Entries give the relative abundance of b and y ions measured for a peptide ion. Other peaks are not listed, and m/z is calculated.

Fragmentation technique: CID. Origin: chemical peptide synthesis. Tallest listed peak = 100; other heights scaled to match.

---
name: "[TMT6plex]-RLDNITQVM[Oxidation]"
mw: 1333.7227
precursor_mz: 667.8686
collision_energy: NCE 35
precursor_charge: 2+
masses: [265.122,364.716,386.271,393.180,421.258,471.782,494.228,499.355,535.811,585.346,607.312,614.382,721.355,728.425,841.509,942.557,949.466,1070.616,1169.684]
heights: [13,2,5,4,3,6,10,3,65,100,2,68,13,5,16,13,1,21,16]
assignment: ["y2","b4^2","b1","y3","b5^2","b6^2","y4","b2","b7^2","b8^2","y5","b3","y6","b4","b5","b6","y8","b7","b8"]

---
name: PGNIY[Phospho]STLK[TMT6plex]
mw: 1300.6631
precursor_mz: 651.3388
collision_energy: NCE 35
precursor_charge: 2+
masses: [269.124,376.276,382.208,460.738,489.360,517.280,574.302,590.407,602.812,625.238,677.440,712.270,813.318,920.469,926.402,1033.553,1147.596,1204.618]
heights: [27,100,16,2,35,13,10,33,34,50,56,7,5,94,24,26,6,3]
assignment: ["b3","y1","b4","y5^2","y2","y6^2","y7^2","y3","y8^2","b5","y4","b6","b7","y5","b8","y6","y7","y8"]

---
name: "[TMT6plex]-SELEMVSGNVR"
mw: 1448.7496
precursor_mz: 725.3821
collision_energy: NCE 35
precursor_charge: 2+
masses: [274.187,316.180,317.202,445.252,446.245,532.284,559.329,631.352,688.371,762.393,819.412,891.435,918.480,1004.519,1005.512,1062.534,1133.562,1176.577,1275.645]
heights: [4,1,17,15,59,37,38,26,100,73,69,41,76,67,41,8,27,37,35]
assignment: ["y2","y6^2","b1","y4","b2","y5","b3","y6","b4","y7","b5","y8","b6","y9","b7","b8","y10","b9","b10"]

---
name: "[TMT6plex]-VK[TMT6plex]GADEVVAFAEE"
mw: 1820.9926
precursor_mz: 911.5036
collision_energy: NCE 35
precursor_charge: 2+
masses: [348.140,495.209,529.816,566.246,579.350,628.884,664.403,665.314,686.497,737.937,764.383,773.456,814.555,837.977,893.425,929.582,1058.625,1157.693,1256.761,1327.799,1474.867]
heights: [2,2,9,2,26,48,100,17,2,71,2,51,3,68,12,11,3,8,11,8,3]
assignment: ["y3","y4","b6^2","y5","b7^2","b8^2","b9^2","y6","b2","b10^2","y7","b11^2","b4","b12^2","y8","b5","b6","b7","b8","b9","b10"]